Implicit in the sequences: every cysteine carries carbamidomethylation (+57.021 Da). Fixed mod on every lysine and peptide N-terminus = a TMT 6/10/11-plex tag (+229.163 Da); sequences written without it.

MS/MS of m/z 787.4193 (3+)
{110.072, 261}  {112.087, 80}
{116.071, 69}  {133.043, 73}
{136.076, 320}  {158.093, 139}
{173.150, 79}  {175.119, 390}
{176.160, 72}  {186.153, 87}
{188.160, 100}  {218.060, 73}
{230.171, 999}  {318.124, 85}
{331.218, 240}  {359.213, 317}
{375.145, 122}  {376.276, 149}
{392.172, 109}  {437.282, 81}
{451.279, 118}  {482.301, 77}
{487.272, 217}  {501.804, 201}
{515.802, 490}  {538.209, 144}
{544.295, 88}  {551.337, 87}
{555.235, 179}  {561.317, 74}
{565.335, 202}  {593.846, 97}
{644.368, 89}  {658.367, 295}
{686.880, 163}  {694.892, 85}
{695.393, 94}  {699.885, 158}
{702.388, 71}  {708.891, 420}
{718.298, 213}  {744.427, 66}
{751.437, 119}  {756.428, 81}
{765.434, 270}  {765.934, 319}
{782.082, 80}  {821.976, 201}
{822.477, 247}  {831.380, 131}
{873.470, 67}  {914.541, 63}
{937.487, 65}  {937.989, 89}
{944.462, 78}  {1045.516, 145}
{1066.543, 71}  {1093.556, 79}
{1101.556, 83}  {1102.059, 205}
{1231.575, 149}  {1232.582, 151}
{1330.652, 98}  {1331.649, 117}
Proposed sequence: EQGKEVGETLLYYGCR [confident, 99%]
Molecular formula: C98[13C]8H168N24[15N]2O32S; Theoretical neutral mass: 2359.2248 Da; Explained intensity: 75%; Backbone bonds with an ion: 14 of 15; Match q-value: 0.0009; Protein's organism: Mus musculus; Precursor neutral mass: 2359.236 Da; Stretches of unproven order: G14-C15
Fragment matches:
tag ion	230.171
b5²⁺	515.802
b9²⁺	708.891
y1	175.119
immonium Y	136.076
b10²⁺ iso1	765.934
b1	359.213
b8²⁺	658.367
b10²⁺	765.434
b11²⁺ iso1	822.477
a1	331.218
b2	487.272
y5	718.298
b6²⁺	565.335
b11²⁺	821.976
y4	555.235
b9-H2O²⁺	699.885
y10 iso1	1232.582
y10	1231.575
y8	1045.516
y4-NH3	538.209
y1-NH3	158.093
y6	831.380
y3-NH3	375.145
b4²⁺	451.279
y11 iso1	1331.649
y3	392.172
y11	1330.652
b7²⁺	593.846
y14²⁺ iso1	937.989
b3	544.295
y2-NH3	318.124
b10-H2O²⁺	756.428
immonium R-NH3	112.087
b15²⁺	1093.556
y7	944.462
internal-GC	218.060
immonium C(cam)	133.043
y14²⁺	937.487

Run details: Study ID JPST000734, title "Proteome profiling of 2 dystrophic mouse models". This sample is of Mus musculus origin. Experimental condition: strain: C57BL/6 background; material: tibialis anterior muscle; health: mixed: healthy and Duchenne muscular dystrophy models; time: 16 weeks of age; multiplexed genotypes: wild type, mdx, mdx52 (3 mice each); fraction: IEF fraction 65. The proteins underwent trypsin digestion. Instrument = Q Exactive; fragmentation = HCD.